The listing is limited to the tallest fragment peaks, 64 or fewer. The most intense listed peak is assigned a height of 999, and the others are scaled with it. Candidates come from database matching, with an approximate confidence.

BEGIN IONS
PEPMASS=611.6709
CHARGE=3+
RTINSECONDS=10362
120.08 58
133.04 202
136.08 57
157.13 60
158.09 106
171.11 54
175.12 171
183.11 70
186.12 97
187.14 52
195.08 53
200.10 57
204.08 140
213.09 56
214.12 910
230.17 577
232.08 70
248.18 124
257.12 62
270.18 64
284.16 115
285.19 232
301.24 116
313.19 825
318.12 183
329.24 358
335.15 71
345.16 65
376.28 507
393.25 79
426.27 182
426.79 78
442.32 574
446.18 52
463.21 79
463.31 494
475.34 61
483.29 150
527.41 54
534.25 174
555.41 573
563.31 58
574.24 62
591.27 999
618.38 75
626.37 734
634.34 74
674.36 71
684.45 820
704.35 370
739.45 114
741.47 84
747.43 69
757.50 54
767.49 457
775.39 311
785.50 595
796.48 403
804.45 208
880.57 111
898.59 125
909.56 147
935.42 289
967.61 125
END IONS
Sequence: [TMT6plex]-VLIETLC[Carbamidomethyl]ALGAQC[Carbamidomethyl]R [high, 99%]
Elemental formula: C75[13C]4H138N21[15N]O23S2; Monoisotopic mass: 1831.9851 Da; Matched intensity: 61%; Bond coverage: 13 of 13; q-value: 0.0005; Observed mass: 1831.991 Da; Peptide ends: one end was not made by the enzyme; Stretches of unproven order: none
Assigned peaks:
- y1, 175.12
- y2, 335.15
- y3, 463.21
- y4, 534.25
- y5, 591.27
- y6, 704.35
- y7, 775.39
- y8, 935.42
- b1, 329.24
- b2, 442.32
- b3, 555.41
- b4, 684.45
- b5, 785.50
- b6, 898.59
- y1-NH3, 158.09
- y2-NH3, 318.12
- y3-NH3, 446.18
- y5-NH3, 574.24
- b5-H2O, 767.49
- b6-H2O, 880.57
- a1, 301.24
- a3, 527.41
- a5, 757.50
- int. LG, 171.11
- int. AQ, 200.10
- int. C[Carbamidomethyl]A-CO, 204.08
- int. C[Carbamidomethyl]A, 232.08
- int. GAQ, 257.12
- int. ALGA, 313.19
- int. LC[Carbamidomethyl]A, 345.16
- imm. C(cam), 133.04
- tag ion, 230.17

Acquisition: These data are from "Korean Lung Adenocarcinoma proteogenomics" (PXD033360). The sample was taken from Homo sapiens. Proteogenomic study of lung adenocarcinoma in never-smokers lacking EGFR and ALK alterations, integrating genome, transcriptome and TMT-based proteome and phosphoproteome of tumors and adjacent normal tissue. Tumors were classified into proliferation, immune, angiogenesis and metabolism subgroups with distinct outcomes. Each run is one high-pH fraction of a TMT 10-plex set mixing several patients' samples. Experimental condition: material: lung tissue; clinical group: never-smoker lung adenocarcinoma without EGFR or ALK alteration; extract: tryptic peptides, high-pH reversed-phase fraction, global proteome; fraction: 12. The digestion used trypsin. The spectra come from Q Exactive, and fragmentation was by HCD.